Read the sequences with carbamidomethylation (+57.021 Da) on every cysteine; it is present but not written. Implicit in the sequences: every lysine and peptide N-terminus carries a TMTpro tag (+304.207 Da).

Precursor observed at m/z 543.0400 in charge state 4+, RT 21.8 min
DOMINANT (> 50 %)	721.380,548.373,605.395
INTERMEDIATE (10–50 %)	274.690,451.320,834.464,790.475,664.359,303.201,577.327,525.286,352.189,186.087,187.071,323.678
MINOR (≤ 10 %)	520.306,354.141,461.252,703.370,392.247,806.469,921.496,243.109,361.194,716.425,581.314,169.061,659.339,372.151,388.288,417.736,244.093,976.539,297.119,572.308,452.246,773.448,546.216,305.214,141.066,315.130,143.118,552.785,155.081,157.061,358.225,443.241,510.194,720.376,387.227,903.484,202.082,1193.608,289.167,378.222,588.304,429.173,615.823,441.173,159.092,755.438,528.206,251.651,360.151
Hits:
#1 SQGSGLSSGGAGEGQGPK (very strong)
Chemical formula: C77[13C]14H151N23[15N]4O33
Intensity explained: 81%
Cleavages seen: 13 of 17
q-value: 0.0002
Taxon: Mus musculus
Observed mass: 2168.131 Da
Stretches of unproven order: G9-A11, G12-E13, G14-Q15
Fragment ions:
155.081 int GP
169.061 int GE-H2O
186.087 int QG
187.071 int GE
202.082 int GSG
243.109 int GQG
244.093 int GEG
274.690 y2(2+)
297.119 int EGQ-H2O
303.201 y3(2+)
305.214 cleaved tag
315.130 int EGQ
372.151 int GEGQ
387.227 y5-NH3(2+)
392.247 b1
451.320 y1
520.306 b2
548.373 y2
572.308 y10-H2O(2+)
577.327 b3
581.314 y10(2+)
605.395 y3
615.823 y11-H2O(2+)
659.339 y12-H2O(2+)
664.359 b4
703.370 b5-H2O
716.425 y4-NH3
721.380 b5
773.448 y5-NH3
790.475 y5
806.469 a6
834.464 b6
903.484 b7-H2O
921.496 b7
976.539 y7
1193.608 b11

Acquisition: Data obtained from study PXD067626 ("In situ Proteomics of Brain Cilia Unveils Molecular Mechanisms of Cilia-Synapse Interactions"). The biological material was derived from Mus musculus. The enzyme used for digestion was trypsin. Fragmentation mode: HCD.